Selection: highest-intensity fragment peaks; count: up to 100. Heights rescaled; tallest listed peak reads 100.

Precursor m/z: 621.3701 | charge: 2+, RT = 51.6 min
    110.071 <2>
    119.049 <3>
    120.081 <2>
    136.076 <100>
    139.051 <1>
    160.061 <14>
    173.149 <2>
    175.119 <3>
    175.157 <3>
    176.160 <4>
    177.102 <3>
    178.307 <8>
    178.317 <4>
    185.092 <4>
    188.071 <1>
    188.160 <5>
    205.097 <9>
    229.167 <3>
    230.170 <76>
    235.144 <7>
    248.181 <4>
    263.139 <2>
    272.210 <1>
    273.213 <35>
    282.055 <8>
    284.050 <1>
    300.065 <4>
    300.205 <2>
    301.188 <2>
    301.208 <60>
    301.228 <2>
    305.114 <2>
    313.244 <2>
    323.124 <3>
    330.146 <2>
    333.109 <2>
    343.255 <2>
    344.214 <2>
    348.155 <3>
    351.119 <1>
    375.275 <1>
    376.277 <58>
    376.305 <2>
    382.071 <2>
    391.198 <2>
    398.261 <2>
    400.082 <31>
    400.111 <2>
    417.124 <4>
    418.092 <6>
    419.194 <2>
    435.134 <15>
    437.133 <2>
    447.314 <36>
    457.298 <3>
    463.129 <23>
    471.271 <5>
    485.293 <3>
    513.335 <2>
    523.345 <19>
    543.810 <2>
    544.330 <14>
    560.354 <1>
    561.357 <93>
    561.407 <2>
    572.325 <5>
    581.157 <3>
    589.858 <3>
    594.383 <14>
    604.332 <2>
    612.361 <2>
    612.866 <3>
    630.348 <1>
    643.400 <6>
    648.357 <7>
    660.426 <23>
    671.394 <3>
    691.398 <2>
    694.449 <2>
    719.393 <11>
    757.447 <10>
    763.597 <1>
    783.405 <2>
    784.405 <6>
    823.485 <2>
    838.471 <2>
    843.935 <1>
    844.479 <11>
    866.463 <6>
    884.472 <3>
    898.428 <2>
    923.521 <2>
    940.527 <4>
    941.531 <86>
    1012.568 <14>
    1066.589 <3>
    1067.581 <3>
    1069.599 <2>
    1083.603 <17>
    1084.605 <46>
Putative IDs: {"[TMT6plex]-APSYAFK[TMT6plex]": "99%"}
Monoisotopic mass: 1240.7222 Da; Cleavages seen: 6 of 6; Precursor neutral mass: 1240.726 Da
Explained peaks: 120.081: immonium F | 136.076: immonium Y | 185.092: internal PS | 230.170: cleaved tag | 273.213: a_1 | 301.208: b_1 | 330.146: internal PSY-H2O | 348.155: internal PSY | 376.277: y_1 | 398.261: b_2 | 419.194: internal PSYA | 457.298: a_3 | 471.271: y_6²⁺ | 485.293: b_3 | 523.345: y_2 | 594.383: y_3 | 612.361: precursor-H2O²⁺ | 630.348: b_4-H2O | 648.357: b_4 | 691.398: a_5 | 719.393: b_5 | 757.447: y_4 | 838.471: a_6 | 844.479: y_5 | 866.463: b_6 | 923.521: y_6-H2O | 941.531: y_6

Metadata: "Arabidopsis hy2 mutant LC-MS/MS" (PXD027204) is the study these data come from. The sample was prepared from Arabidopsis thaliana. Recorded for this sample: strain: Col-4; material: seedlings; genotype: wild type; medium: half-strength Murashige and Skoog, 1% sucrose, agar; fraction: 5. Digestion of the proteins employed trypsin. Spectra from Orbitrap Fusion Lumos, fragmentation method HCD.